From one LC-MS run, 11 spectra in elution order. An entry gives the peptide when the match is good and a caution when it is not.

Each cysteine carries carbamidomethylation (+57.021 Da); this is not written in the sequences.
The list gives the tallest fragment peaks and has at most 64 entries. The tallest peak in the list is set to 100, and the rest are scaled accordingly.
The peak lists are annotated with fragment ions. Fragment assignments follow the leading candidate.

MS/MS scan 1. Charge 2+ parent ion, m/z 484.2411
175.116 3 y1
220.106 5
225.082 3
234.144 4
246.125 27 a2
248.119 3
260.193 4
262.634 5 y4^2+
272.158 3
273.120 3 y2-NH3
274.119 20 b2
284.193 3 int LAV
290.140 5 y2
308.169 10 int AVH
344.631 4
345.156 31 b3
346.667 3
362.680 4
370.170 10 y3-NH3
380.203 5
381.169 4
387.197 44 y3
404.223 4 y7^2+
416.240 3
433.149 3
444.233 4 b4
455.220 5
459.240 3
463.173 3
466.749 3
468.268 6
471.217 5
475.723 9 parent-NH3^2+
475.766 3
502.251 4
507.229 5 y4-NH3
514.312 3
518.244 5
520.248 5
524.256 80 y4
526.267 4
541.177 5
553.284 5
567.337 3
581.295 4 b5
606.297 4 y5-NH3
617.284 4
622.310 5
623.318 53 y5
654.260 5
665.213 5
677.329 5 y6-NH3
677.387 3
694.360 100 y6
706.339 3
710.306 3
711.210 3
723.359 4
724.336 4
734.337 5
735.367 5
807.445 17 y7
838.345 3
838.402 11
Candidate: CLAVHPDR
Certainty: secure, 99%

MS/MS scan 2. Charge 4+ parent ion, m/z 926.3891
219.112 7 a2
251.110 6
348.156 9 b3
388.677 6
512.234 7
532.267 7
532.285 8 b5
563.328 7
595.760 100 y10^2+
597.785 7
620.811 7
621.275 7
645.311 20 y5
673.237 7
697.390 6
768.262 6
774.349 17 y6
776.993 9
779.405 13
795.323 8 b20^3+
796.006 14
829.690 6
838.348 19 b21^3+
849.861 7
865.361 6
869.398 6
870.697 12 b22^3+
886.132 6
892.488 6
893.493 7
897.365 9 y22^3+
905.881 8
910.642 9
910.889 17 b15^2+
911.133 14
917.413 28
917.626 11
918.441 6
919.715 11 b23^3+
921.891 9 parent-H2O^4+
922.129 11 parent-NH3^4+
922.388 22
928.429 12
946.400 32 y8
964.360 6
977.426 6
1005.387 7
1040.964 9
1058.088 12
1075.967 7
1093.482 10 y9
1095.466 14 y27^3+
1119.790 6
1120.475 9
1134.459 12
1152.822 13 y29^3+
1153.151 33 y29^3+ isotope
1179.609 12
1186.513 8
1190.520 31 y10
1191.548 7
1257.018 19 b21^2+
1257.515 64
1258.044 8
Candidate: M(+15.99)VTALGTHWHPEHFCCVSCGEPFGDEGFHER
Certainty: probable, 90%
Probable second peptide in the scan: NQGDEEGTEIDTLQFR, charge 2, m/z 926.42; its peaks: y4 563.328, b6 673.237, y6 779.405, y7 892.488

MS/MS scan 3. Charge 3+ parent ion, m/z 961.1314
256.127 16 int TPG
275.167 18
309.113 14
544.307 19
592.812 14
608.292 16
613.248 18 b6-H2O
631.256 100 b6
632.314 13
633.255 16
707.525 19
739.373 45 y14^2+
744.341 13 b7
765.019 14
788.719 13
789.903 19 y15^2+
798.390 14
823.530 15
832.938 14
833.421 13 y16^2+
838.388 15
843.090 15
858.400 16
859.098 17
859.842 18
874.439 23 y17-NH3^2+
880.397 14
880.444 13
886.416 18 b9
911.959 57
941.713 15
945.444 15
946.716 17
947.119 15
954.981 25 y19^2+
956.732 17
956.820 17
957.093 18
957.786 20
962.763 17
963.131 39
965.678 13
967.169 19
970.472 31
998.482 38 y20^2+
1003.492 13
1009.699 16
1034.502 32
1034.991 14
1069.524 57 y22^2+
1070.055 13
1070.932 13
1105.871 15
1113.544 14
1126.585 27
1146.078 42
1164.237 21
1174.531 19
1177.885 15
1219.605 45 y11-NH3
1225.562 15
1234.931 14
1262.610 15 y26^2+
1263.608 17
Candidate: DEISGELAASSGVSTPGSAGHDIITEQPR
Certainty: probable, 90%

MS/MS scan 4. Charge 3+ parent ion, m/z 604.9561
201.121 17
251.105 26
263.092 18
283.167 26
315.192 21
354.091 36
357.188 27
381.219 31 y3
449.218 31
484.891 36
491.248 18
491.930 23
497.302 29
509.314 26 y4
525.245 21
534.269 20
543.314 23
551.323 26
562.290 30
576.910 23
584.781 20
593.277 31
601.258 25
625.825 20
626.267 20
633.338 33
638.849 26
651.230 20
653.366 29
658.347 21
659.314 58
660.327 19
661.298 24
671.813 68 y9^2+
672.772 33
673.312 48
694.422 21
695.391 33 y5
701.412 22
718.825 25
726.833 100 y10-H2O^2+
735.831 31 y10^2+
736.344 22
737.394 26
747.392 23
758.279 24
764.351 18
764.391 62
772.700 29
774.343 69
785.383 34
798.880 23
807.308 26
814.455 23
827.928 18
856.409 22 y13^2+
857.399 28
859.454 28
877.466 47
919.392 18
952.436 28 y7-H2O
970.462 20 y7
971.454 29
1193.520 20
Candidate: TGALQWWCDWKPHK
Certainty: secure, 99%

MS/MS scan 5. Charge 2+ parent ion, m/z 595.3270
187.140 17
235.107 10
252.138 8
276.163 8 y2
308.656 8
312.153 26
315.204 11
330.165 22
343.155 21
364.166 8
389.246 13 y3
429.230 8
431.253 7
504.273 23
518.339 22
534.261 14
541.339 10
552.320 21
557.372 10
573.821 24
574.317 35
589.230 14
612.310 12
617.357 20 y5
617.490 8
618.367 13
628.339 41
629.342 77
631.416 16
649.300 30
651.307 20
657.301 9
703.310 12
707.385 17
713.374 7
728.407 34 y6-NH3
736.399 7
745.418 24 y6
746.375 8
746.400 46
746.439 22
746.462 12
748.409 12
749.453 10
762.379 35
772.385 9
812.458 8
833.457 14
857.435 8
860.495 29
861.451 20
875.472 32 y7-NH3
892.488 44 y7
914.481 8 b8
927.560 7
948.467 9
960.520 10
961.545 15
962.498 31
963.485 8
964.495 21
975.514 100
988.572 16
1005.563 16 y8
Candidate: SPLFQEVLTR
Certainty: secure, 99%

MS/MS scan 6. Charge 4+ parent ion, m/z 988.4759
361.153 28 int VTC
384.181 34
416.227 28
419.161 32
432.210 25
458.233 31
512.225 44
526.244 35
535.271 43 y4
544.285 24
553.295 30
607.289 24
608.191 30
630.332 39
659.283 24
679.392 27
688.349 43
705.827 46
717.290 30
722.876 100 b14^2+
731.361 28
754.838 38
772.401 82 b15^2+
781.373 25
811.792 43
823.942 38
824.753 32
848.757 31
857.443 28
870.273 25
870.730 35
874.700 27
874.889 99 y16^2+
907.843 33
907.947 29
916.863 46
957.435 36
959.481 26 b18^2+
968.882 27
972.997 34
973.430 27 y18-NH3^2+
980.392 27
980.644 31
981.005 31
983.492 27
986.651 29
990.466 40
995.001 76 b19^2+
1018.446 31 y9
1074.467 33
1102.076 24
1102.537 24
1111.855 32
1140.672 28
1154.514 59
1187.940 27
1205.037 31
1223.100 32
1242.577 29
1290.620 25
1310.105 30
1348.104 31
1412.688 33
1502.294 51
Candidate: TGKPVHSMVAHLDAVTCLAVDPNGAFLMSGSHDCSLR
Certainty: uncertain, 60%

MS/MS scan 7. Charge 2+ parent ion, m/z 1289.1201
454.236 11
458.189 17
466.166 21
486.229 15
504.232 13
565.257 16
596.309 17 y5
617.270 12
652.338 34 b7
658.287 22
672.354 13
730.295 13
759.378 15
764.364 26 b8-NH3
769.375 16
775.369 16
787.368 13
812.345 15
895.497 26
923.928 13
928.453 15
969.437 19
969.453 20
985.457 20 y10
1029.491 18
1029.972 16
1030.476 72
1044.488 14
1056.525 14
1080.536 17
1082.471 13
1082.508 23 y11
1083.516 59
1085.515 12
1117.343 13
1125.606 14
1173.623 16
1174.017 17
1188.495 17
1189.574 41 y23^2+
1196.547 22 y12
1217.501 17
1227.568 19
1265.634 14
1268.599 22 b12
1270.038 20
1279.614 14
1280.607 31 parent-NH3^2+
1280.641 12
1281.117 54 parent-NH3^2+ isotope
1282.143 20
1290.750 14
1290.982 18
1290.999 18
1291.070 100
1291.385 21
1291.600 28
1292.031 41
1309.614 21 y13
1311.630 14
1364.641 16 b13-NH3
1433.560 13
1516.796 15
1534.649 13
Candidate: QAPGQGLEWMGIINPSGGSTSYAQK
Certainty: probable, 90%

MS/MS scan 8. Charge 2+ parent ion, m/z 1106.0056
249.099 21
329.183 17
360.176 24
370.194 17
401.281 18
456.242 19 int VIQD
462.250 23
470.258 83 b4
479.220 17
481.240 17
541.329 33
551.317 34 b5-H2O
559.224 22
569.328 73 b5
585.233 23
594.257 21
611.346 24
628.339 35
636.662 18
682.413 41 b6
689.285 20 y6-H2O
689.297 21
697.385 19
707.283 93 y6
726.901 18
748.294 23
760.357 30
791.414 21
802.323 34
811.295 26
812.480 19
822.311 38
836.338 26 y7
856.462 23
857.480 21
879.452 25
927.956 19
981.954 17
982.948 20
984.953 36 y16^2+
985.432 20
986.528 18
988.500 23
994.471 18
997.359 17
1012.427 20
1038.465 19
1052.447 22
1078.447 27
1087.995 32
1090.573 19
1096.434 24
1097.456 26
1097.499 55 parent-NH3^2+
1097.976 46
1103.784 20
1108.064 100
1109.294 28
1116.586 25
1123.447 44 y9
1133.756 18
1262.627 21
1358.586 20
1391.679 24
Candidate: ELLNVIQDYTWEDNSDEK
Certainty: probable, 90%

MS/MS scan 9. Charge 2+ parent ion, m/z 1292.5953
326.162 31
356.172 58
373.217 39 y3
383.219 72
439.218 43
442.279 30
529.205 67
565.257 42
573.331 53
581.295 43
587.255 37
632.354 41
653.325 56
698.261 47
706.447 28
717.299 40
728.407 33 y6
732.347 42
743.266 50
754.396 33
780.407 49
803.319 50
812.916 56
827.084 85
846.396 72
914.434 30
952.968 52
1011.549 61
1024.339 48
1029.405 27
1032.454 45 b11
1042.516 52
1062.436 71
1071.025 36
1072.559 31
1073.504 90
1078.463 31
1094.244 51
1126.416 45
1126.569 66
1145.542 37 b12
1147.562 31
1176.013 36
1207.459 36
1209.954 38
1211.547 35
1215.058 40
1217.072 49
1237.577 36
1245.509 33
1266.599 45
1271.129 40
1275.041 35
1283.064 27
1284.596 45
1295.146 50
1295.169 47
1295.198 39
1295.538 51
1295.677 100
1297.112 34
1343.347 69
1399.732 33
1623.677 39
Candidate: GTEVDIASGMAIEGMCYAQNIPTR
Certainty: uncertain, 60%

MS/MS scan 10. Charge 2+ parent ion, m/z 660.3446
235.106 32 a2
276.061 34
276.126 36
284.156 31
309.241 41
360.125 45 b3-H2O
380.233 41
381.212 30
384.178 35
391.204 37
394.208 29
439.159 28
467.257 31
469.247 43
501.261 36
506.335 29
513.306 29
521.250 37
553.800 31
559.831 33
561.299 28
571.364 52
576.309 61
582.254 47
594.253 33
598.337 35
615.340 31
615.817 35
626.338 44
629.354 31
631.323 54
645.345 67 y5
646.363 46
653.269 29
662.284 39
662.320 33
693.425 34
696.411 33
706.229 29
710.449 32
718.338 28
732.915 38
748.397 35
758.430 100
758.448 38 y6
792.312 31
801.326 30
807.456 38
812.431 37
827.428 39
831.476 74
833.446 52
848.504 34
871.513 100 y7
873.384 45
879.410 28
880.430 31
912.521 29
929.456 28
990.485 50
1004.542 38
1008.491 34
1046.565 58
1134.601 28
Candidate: DFDALILDLER
Certainty: probable, 90%

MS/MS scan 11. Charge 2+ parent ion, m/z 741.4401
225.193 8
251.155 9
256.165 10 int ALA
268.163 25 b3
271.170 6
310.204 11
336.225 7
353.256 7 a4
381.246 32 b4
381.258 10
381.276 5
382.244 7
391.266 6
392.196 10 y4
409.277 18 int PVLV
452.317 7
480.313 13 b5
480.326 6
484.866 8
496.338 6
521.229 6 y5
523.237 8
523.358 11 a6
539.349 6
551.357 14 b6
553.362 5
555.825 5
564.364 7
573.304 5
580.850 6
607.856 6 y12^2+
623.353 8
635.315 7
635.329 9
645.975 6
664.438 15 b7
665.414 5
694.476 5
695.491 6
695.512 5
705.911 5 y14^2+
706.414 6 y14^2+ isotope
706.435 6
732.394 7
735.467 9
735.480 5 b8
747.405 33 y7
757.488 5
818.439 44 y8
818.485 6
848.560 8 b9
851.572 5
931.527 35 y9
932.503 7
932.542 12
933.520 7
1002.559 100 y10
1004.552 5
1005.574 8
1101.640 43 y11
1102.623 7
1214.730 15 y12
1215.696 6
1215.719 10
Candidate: APVLVALALIEGGMK
Certainty: secure, 99%

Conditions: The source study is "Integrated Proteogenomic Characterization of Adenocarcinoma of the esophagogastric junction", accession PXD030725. organism=Homo sapiens. The sample: material: esophagogastric junction tissue. Digest: trypsin. Run on autoflex.